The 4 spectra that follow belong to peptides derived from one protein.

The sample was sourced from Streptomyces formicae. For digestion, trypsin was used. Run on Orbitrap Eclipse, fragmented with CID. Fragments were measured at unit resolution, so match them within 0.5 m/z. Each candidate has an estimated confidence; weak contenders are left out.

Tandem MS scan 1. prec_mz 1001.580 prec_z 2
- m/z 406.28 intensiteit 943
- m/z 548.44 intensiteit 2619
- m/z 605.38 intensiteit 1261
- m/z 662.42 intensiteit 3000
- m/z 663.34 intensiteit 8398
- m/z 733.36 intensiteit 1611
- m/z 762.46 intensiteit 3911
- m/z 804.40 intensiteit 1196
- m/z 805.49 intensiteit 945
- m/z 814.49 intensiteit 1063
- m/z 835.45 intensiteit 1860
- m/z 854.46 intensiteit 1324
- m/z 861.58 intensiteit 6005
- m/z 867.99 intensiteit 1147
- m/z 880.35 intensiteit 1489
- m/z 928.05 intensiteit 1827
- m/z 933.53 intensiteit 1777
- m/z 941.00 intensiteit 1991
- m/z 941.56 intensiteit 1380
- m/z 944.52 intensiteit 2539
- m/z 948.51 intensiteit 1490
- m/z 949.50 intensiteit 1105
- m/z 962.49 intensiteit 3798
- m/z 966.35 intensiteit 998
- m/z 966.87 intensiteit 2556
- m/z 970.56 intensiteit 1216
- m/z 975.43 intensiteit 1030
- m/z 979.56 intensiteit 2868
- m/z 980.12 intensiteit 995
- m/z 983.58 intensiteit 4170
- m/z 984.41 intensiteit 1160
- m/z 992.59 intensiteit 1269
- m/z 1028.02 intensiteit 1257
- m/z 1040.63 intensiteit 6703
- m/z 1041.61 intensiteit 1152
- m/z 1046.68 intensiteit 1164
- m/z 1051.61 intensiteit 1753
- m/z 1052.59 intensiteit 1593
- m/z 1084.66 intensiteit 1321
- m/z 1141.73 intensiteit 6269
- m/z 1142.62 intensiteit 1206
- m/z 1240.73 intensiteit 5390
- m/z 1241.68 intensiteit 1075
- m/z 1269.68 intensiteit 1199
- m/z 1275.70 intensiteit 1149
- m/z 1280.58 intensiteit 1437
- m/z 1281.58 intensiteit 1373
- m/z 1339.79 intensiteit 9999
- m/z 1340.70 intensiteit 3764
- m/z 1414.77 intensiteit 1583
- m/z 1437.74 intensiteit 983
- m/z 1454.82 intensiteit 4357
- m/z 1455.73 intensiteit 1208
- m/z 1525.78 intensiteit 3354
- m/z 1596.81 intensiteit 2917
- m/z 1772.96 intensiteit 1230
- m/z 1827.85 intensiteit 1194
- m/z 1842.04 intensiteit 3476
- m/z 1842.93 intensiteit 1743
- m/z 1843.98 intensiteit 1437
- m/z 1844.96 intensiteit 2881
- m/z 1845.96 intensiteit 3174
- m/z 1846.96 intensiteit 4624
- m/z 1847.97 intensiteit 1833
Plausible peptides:
1. (tmtpro)-TAADVVTPELIAQLTR	0.99
Explained peaks: 406.28 b1 | 548.44 b3 | 663.34 b4 | 762.46 b5 | 814.49 y7 | 861.58 b6 | 944.52 b7-H2O | 962.49 b7 | 992.59 p-H2O 2+ | 1040.63 y9 | 1141.73 y10 | 1142.62 y10 iso1 | 1240.73 y11 | 1241.68 y11 iso1 | 1339.79 y12 | 1340.70 y12 iso1 | 1414.77 b11 | 1454.82 y13 | 1455.73 y13 iso1 | 1525.78 y14 | 1596.81 y15

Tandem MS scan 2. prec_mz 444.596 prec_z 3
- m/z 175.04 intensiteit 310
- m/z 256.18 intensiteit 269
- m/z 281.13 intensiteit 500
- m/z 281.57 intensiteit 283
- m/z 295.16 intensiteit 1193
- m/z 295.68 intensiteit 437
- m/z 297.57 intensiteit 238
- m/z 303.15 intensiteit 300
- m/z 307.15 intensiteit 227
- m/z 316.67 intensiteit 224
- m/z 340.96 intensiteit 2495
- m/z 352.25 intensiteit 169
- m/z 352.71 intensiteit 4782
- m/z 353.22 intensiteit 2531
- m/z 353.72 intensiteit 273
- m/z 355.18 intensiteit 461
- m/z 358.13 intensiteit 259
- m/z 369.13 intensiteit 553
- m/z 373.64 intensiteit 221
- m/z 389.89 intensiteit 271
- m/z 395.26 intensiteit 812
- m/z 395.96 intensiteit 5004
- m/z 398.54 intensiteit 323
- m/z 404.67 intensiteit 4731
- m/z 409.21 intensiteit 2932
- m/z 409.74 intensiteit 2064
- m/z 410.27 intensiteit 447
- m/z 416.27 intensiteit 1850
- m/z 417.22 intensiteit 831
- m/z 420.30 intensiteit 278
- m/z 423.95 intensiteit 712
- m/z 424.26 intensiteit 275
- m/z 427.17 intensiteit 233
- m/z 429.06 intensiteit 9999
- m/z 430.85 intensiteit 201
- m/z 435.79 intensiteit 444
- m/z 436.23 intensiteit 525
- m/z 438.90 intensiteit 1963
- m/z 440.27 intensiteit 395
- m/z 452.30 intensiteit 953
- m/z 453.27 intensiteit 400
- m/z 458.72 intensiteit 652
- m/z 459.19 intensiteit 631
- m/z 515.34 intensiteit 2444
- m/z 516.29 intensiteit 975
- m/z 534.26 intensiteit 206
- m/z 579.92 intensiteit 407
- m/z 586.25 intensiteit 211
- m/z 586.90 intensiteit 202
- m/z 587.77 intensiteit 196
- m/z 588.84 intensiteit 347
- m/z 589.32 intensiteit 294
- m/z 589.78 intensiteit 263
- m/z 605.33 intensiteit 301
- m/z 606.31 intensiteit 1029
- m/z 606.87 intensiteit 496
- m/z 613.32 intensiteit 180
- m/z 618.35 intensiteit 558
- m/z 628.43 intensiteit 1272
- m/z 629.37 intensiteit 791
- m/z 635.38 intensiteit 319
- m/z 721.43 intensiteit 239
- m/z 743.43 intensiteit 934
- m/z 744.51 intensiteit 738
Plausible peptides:
1. (tmtpro)-FHDLVLQR	0.99
Explained peaks: 175.04 y1 | 295.16 b2 2+ | 303.15 y2 | 352.71 b3 2+ | 409.21 b4 2+ | 416.27 y3 | 424.26 a1 | 438.90 p-H2O 3+ | 452.30 b1 | 453.27 b1 iso1 | 458.72 b5 2+ | 515.34 y4 | 516.29 y4 iso1 | 589.32 b2 | 628.43 y5 | 743.43 y6

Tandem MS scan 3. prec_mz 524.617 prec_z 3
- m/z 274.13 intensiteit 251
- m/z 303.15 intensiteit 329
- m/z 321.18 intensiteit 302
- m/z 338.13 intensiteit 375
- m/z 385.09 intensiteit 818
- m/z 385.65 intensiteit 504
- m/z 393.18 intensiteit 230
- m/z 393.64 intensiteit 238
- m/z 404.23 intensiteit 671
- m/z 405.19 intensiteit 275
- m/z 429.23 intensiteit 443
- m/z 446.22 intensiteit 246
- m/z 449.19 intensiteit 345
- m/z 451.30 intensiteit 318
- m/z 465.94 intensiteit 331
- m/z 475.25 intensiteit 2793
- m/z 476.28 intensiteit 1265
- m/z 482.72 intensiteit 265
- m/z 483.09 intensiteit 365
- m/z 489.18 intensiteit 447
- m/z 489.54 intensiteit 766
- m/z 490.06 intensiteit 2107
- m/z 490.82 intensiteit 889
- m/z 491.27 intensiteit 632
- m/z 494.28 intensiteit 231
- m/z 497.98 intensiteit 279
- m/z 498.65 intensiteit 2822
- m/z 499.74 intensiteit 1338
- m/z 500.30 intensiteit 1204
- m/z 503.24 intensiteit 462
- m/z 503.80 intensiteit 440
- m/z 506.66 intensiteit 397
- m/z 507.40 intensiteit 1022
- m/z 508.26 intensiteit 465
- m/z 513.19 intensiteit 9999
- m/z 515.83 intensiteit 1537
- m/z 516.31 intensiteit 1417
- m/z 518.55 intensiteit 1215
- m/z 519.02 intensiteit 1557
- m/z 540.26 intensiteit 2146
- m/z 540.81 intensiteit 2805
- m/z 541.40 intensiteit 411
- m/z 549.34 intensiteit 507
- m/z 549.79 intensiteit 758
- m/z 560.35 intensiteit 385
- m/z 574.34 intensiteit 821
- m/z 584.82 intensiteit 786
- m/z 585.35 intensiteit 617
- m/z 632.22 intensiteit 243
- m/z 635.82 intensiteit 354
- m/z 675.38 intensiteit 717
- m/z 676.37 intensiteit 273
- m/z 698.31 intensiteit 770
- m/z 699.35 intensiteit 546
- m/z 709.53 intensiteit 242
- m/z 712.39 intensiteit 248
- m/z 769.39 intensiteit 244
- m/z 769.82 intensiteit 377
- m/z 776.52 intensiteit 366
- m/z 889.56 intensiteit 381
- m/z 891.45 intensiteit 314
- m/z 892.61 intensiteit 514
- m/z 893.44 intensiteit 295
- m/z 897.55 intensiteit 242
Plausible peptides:
1. (tmtpro)-YTEAQTVATQR	0.99
Explained peaks: 303.15 y2 | 404.23 y3 | 475.25 y4 | 540.26 b7-H2O 2+ | 574.34 y5 | 675.38 y6 | 676.37 y6 iso1 | 698.31 b3 | 769.39 b4 | 897.55 b5

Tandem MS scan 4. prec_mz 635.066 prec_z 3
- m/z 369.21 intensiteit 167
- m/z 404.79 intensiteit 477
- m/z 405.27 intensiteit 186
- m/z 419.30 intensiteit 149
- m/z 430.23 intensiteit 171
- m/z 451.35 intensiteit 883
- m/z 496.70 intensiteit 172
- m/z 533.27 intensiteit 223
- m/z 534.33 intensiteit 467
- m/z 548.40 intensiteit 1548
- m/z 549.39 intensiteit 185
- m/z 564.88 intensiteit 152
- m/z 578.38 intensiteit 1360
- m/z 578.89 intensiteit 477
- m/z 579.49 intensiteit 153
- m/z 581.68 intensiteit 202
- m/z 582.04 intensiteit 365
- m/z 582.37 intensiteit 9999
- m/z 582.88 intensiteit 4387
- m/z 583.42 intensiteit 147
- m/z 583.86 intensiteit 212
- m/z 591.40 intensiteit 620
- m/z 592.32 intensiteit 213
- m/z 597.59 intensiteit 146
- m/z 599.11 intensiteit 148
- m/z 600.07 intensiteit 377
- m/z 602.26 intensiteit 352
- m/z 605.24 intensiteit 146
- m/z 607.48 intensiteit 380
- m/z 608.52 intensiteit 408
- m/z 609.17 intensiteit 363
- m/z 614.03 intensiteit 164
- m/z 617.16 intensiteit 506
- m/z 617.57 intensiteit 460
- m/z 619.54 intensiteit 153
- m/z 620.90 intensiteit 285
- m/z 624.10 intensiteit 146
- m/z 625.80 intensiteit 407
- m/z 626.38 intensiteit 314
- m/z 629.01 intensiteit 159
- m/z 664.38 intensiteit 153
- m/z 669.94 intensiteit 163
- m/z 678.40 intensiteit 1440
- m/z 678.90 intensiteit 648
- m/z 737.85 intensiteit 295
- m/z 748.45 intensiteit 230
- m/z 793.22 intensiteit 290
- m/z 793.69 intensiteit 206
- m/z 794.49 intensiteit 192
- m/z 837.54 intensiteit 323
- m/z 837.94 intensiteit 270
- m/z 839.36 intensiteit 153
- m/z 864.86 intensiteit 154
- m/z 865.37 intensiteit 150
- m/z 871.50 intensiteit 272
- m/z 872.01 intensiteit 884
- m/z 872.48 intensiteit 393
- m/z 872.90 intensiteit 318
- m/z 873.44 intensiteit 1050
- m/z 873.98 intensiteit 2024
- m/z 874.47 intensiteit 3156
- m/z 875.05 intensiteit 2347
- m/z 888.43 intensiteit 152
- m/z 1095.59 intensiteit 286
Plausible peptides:
1. (tmtpro)-K(tmtpro)APSYLSPK(tmtpro)	0.99
Explained peaks: 404.79 b2 2+ | 451.35 y1 | 548.40 y2 | 549.39 y2 iso1 | 578.38 b5 2+ | 678.40 b7 2+ | 748.45 y4 | 1095.59 y7

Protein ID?
succinate-semialdehyde dehydrogenase (NADP(+)) (KY5_4868, A0A291QED9).

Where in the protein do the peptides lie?
TAADVVTPELIAQLTR (25-40), FHDLVLQR (99-106), KAPSYLSPK (142-150), YTEAQTVATQR (496-506).

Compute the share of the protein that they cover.
44/538 residues (8%).